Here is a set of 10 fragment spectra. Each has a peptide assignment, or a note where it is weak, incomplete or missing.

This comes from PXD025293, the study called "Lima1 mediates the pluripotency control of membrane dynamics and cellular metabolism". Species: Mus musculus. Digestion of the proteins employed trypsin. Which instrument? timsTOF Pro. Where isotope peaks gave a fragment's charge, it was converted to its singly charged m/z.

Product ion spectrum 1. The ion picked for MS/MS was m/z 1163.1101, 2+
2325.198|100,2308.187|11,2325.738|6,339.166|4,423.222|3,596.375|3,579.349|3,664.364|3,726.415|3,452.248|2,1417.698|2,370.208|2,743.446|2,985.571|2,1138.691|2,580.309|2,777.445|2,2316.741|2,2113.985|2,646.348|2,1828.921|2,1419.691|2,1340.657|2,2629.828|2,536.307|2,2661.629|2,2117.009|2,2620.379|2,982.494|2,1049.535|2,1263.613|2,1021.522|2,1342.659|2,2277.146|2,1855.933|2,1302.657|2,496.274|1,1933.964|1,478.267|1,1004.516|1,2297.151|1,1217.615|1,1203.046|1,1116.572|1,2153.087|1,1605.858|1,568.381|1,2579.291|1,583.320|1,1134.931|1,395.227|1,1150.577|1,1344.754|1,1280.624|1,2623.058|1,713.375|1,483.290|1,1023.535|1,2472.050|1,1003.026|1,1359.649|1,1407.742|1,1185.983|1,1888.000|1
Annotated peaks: 423.22 is y3 +FEK | 536.31 is y4 +I | 664.36 is y5 +Q | 777.45 is y6 +L | 1340.66 is y12 | 370.21 is b4 | 483.29 is b5 +L | 596.38 is b6 +L | 743.45 is b7 +F | 985.57 is b9 +EL | 646.35 is y5-H2O | 579.35 is b6-NH3 | 726.42 is b7-NH3 | 568.38 is a6 | 2325.20 is prec
Best candidate: QLAGLLFELGC[+57.0215]TSSALQIFEK
Est. probability: 90%
Calculated mass: 2324.2086 Da; Neutral mass: 2324.206 Da

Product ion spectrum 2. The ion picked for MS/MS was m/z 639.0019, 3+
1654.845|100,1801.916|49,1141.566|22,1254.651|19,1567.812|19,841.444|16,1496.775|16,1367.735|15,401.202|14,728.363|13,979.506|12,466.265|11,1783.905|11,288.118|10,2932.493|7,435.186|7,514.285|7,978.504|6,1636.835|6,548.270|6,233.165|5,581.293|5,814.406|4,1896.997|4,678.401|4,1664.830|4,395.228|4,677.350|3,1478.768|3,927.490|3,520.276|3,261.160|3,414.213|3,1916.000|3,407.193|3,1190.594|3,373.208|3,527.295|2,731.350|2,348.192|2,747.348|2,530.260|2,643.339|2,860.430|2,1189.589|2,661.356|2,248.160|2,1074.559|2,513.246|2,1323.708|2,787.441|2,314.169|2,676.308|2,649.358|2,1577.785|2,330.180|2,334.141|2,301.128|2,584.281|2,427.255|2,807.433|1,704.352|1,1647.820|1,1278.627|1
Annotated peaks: 248.16 is y2 +TK | 395.23 is y3 +F | 466.27 is y4 +A | 581.29 is y5 +D | 728.36 is y6 +F | 841.44 is y7 +L | 978.50 is y8 +H | 1141.57 is y9 +Y | 1254.65 is y10 +I | 1367.74 is y11 +I | 1496.78 is y12 +E | 1567.81 is y13 +A | 1654.85 is y14 +S | 1801.92 is y15 +F | 261.16 is b2 +IF | 348.19 is b3 +S | 548.27 is b5 +AE | 661.36 is b6 +I | 1074.56 is b9 +IYH | 1478.77 is y12-H2O | 1636.84 is y14-H2O | 1783.91 is y15-H2O | 330.18 is b3-H2O | 530.26 is b5-H2O | 643.34 is b6-H2O | 233.17 is a2 | 520.28 is a5 | 288.12 is int. SAE | 301.13 is int. YH | 314.17 is int. AEI | 334.14 is int. FDA | 401.20 is int. SAEI | 414.21 is int. IYH | 427.26 is int. AEII | 435.19 is int. FSAE | 513.25 is int. HLFD | 527.30 is int. IIYH
Best candidate: IFSAEIIYHLFDAFTK
Est. probability: 99%
Calculated mass: 1913.9927 Da; Neutral mass: 1913.984 Da

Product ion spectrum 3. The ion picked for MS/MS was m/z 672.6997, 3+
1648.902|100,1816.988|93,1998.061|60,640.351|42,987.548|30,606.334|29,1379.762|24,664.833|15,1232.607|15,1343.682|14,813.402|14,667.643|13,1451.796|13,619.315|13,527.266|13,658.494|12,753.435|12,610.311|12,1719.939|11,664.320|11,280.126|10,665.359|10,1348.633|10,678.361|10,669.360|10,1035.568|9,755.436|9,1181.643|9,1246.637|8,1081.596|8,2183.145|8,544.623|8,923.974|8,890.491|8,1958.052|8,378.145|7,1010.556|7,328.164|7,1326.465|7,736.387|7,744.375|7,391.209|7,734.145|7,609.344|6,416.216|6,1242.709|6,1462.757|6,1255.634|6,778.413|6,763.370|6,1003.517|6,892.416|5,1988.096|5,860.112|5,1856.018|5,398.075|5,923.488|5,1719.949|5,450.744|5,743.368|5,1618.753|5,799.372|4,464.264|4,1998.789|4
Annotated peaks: 527.27 is y5 | 640.35 is y6 +L | 753.44 is y7 +L | 890.49 is y8 +H | 987.55 is y9 +P | 1242.71 is y12 +AAL | 1379.76 is y13 +H | 1648.90 is y16 +PTA | 1719.94 is y17 +A | 1816.99 is y18 +P | 606.33 is y18^3 | 280.13 is b3-NH3 | 619.32 is b7-H2O | 1246.64 is b13-NH3
Best candidate: QAPAPTAHAALPHLLHASGR
Est. probability: 99%
Calculated mass: 2015.0813 Da; Neutral mass: 2015.077 Da

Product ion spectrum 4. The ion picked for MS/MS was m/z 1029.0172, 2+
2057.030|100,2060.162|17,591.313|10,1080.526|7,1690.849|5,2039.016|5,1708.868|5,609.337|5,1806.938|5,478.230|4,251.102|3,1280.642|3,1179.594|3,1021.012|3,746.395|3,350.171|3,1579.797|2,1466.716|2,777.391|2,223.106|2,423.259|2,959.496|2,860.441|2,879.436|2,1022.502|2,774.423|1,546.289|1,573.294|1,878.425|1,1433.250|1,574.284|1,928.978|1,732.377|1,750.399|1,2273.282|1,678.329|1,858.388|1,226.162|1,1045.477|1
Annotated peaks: 423.26 is y3 +YLK | 609.34 is y4 +W | 746.40 is y5 +H | 1080.53 is y8 +GNY | 1179.59 is y9 +V | 1280.64 is y10 +T | 1466.72 is y11 +W | 1579.80 is y12 +L | 1806.94 is y14 +VQ | 251.10 is b2 +SY | 350.17 is b3 +V | 478.23 is b4 +Q | 591.31 is b5 +L | 777.39 is b6 +W | 1690.85 is y13-NH3 | 573.29 is b5-H2O | 574.28 is b5-NH3 | 860.44 is b7-H2O | 959.50 is b8-H2O | 223.11 is a2 | 2057.03 is prec
Best candidate: SYVQLWTVGNYHWYLK
Est. probability: 99%
Calculated mass: 2056.0207 Da; Neutral mass: 2056.020 Da

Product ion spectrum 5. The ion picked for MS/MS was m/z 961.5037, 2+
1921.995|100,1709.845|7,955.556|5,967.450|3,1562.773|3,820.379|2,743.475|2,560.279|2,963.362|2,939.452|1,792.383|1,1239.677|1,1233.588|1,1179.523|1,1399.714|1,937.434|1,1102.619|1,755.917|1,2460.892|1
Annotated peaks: 743.48 is y6 | 955.56 is y8 +PD | 1102.62 is y9 +F | 1239.68 is y10 +H | 1399.71 is y11 +C[+57.0215] | 1562.77 is y12 +Y | 1709.85 is y13 +F | 820.38 is b6 | 967.45 is b7 +F | 1179.52 is b9 +PD | 792.38 is a6 | 939.45 is a7 | 1922.00 is prec
Best candidate: VLFYC[+57.0215]HFPDLLLTQR
Est. probability: 99%
Calculated mass: 1920.9920 Da; Neutral mass: 1920.993 Da

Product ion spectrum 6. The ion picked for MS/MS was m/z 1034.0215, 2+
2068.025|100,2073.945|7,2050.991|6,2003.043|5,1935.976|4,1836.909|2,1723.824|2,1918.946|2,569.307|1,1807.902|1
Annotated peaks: 569.31 is y4
Best candidate: SQM[+15.9949]QHFLQQQIIFFQK
Est. probability: 60%
Neutral mass: 2066.028 Da

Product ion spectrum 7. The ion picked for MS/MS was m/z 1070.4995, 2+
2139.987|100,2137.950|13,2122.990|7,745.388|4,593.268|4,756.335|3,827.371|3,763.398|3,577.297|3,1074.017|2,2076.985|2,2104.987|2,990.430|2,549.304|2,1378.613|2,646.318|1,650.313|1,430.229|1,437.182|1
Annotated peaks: 437.18 is y3 +M[+15.9949]DR | 593.27 is y5 +GV | 756.34 is y6 +Y | 827.37 is y7 +A | 990.43 is y8 +Y | 430.23 is b5 | 577.30 is b6 +F | 763.40 is b8 +SV | 646.32 is b7-H2O | 745.39 is b8-H2O | 549.30 is a6 | 2139.99 is prec
Best candidate: ISGTAFSVGSGSVYAYGVM[+15.9949]DR
Est. probability: 90%
Calculated mass: 2138.9943 Da; Neutral mass: 2138.984 Da

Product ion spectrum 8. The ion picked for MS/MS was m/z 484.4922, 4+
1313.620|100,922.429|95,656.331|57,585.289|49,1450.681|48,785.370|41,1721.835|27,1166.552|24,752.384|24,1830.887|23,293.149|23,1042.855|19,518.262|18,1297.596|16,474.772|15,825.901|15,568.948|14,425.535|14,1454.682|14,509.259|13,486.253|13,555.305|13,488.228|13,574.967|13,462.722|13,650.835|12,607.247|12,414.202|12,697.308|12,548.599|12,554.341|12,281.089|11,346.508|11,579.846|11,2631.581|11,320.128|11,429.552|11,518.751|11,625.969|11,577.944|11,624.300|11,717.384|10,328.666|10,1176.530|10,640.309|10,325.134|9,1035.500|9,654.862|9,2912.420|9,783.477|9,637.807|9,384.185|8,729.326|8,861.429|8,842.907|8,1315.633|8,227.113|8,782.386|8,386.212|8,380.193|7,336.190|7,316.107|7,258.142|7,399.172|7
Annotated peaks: 585.29 is y4 | 293.15 is y4^2 | 656.33 is y5 +A | 328.67 is y5^2 | 785.37 is y6 +E | 922.43 is y7 +H | 1035.50 is y8 +L | 518.26 is y8^2 | 1166.55 is y9 +M | 1313.62 is y10 +F | 1450.68 is y11 +H | 782.39 is y12^2 +L | 825.90 is y13^2 +S | 1721.84 is y14 +A | 861.43 is y14^2 | 640.31 is b11^2 | 384.19 is y6-H2O^2 | 509.26 is y8-H2O^2 | 258.14 is int. VAS | 380.19 is int. LHE
Best candidate: NVASLHFMLHEAHC[+57.0215]LR
Est. probability: 99%
Calculated mass: 1933.9403 Da; Neutral mass: 1933.940 Da

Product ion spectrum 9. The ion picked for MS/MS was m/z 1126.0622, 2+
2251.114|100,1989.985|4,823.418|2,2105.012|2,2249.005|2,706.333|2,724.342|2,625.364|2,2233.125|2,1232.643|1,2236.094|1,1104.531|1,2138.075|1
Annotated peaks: 625.36 is y5 | 2138.08 is y18 | 724.34 is b6 | 823.42 is b7 +V | 1989.99 is b17 | 2105.01 is b18 +D | 706.33 is b6-H2O | 1232.64 is b11-H2O | 2251.11 is prec
Best candidate: [+42.0106]-AHC[+57.0215]VTLVQLSVSC[+57.0215]EHLIDK
Est. probability: 90%
Calculated mass: 2250.1137 Da; Neutral mass: 2250.110 Da

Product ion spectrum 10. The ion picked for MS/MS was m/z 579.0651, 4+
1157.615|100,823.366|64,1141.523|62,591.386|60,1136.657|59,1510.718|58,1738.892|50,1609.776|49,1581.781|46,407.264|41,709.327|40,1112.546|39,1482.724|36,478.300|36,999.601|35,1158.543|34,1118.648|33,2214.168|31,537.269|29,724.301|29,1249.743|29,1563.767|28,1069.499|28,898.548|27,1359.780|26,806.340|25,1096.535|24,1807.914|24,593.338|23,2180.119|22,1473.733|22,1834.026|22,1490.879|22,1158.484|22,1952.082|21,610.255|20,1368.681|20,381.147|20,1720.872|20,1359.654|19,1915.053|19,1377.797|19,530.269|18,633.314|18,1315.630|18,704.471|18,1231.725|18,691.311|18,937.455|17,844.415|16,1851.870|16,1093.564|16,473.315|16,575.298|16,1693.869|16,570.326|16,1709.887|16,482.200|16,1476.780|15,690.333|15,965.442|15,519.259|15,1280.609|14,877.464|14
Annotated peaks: 407.26 is y3 +FLK | 478.30 is y4 +A | 591.39 is y5 +L | 704.47 is y6 +I | 898.55 is y8 +GH | 999.60 is y9 +T | 1136.66 is y10 +H | 1249.74 is y11 +I | 1377.80 is y12 +Q | 1490.88 is y13 +L | 1834.03 is y16 +TQN | 2214.17 is y19 +NEH | 709.33 is b6 | 823.37 is b7 +N | 1609.78 is b14 | 537.27 is b14^3 | 1118.65 is y10-H2O | 1231.73 is y11-H2O | 1359.78 is y12-H2O | 691.31 is b6-H2O | 806.34 is b7-NH3 | 1581.78 is a14 | 482.20 is int. NEHT
Best candidate: VNEHTQNLQIHTGHILAFLK
Est. probability: 99%
Calculated mass: 2312.2389 Da; Neutral mass: 2312.231 Da